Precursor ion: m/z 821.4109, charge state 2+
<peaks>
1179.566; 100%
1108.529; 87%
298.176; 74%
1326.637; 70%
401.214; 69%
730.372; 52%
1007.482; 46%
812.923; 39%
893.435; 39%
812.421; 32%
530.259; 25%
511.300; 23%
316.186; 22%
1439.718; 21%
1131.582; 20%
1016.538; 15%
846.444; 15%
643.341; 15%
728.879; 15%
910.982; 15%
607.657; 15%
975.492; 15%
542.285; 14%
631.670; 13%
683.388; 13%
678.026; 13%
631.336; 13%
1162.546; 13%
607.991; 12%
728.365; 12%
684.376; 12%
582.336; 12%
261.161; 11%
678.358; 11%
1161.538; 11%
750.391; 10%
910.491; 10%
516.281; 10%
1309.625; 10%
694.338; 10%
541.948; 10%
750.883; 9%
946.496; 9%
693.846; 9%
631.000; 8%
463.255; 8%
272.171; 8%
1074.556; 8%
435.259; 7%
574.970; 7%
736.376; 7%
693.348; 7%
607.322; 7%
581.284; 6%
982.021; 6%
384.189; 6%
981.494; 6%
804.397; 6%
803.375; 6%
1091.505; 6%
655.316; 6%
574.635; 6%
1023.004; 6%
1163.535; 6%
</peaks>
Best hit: TTLFATNYSLEPER - very strong, 99%
Calculated monoisotopic mass: 1640.8046 Da; Mass error: +1.6 ppm; Share of listed intensity explained: 57%; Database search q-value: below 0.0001; Source protein: AAA+ ATPase domain-containing protein (MXAN_4873, Q1D2U3); Taxon: Myxococcus xanthus; Measured neutral mass: 1640.807 Da; Stretches of unproven order: P12-R14
Assignments: internal LF = 261.161 | b3-H2O = 298.176 | b3 = 316.186 | y3-NH3 = 384.189 | y3 = 401.214 | a4 = 435.259 | b4 = 463.255 | b5-H2O = 516.281 | y4 = 530.259 | y10-H2O²⁺ = 581.284 | y5 = 643.341 | y6 = 730.372 | y7 = 893.435 | y8 = 1007.482 | y9-NH3 = 1091.505 | y9 = 1108.529 | y10-NH3 = 1162.546 | y10 = 1179.566 | y11 = 1326.637 | y12 = 1439.718
Likely also present: RGQGPETTIVHHAAPAPVAASVGVEYTAPAAPR/4 at m/z 820.43, with y2 = 272.171 | y5 = 511.300 | y6 = 582.336 | y7 = 683.388 | y8 = 846.444 | y9 = 975.492 | y10 = 1074.556 | y11 = 1131.582

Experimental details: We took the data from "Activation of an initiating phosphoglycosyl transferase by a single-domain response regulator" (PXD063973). The material is from Myxococcus xanthus DK 1622. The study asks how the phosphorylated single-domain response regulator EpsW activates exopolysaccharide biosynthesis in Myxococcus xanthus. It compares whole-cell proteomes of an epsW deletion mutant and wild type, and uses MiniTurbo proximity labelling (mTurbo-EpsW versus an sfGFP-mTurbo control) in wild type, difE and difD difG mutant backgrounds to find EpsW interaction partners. Digestion protease: trypsin. MS instrument: Orbitrap Exploris 480 | fragmentation: HCD.